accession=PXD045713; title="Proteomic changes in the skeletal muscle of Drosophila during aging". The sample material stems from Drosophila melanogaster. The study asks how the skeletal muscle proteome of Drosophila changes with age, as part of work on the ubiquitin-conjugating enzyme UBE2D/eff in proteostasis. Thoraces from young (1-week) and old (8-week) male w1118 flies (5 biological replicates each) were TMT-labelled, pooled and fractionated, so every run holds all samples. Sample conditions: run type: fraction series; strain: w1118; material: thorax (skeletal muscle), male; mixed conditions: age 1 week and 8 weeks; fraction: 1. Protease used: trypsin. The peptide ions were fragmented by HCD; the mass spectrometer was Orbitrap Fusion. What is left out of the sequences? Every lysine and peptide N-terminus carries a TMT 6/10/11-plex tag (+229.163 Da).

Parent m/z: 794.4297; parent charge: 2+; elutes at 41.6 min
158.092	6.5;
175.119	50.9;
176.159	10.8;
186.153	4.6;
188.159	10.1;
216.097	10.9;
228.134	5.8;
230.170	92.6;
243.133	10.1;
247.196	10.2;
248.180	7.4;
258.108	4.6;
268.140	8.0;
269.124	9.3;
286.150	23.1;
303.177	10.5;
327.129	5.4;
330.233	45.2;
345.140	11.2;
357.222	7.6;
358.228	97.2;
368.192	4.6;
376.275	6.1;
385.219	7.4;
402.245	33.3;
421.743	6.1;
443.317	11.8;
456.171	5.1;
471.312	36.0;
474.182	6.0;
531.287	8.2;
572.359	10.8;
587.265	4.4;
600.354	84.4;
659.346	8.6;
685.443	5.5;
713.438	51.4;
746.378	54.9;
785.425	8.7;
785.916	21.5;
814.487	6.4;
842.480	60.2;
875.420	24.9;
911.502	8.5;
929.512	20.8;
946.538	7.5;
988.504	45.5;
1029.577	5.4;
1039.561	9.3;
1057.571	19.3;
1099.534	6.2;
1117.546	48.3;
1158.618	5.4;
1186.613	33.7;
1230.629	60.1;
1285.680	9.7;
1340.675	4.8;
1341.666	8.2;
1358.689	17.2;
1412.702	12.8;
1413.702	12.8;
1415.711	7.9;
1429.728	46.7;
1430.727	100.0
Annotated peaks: 175.119: y(1); 303.177: y(2); 402.245: y(3); 531.287: y(4); 659.346: y(5); 746.378: y(6); 875.420: y(7); 988.504: y(8); 1117.546: y(9); 1230.629: y(10); 358.228: b(1); 471.312: b(2); 600.354: b(3); 713.438: b(4); 842.480: b(5); 929.512: b(6); 1057.571: b(7); 1186.613: b(8); 1285.680: b(9); 158.092: y(1)-17; 286.150: y(2)-17; 385.219: y(3)-17; 1099.534: y(9)-18; 911.502: b(6)-18; 1039.561: b(7)-18; 330.233: a(1); 443.317: a(2); 572.359: a(3); 685.443: a(4); 814.487: a(5); 1029.577: a(7); 1158.618: a(8); 785.425: precursor-18(2+); 785.916: precursor-17(2+); 216.097: int SQ; 228.134: int VQ; 243.133: int IE; 258.108: int QE; 327.129: int ESQ-18; 345.140: int ESQ; 474.182: int ESQE; 230.170: tag ion
Ranked matches:
- QIEIESQEVQR	very strong, 99%
PTMs: only the fixed ones
Molecular formula: C64[13C]4H115N18[15N]O24
Theoretical neutral mass: 1586.8467 Da
Cleavages seen: 10 of 10
Taxon: Drosophila melanogaster
Observed mass: 1586.845 Da
Residues whose order the peaks leave open: none